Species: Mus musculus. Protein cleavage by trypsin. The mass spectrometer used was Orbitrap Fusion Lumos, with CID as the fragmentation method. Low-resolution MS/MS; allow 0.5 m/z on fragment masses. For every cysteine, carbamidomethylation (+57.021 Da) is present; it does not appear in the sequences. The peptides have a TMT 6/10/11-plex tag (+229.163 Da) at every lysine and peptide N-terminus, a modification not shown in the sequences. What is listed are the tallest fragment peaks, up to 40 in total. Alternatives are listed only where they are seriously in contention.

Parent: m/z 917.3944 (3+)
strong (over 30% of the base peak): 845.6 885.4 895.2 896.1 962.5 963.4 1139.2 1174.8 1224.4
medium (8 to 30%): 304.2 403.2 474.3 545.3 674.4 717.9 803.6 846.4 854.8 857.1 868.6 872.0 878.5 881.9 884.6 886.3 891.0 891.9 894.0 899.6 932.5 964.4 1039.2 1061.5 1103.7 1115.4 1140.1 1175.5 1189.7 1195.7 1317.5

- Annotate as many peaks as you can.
  y2 = 304.2, y3 = 403.2, y4 = 474.3, y5 = 545.3, y7 = 803.6, y8 = 932.5, y9 = 1061.5, y15^2 = 895.2, b8 = 962.5, b11 = 1317.5, b14^2 = 845.6, b18^2 = 1103.7, b19^2 = 1139.2, b20^2 = 1174.8, b21^2 = 1224.4, y6 or b5 = 674.4, y18^2 or b17^2 = 1039.2, b8 isotope = 963.4

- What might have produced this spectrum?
  1) CLGGGCGAPEEENEEEEEAAVER 99%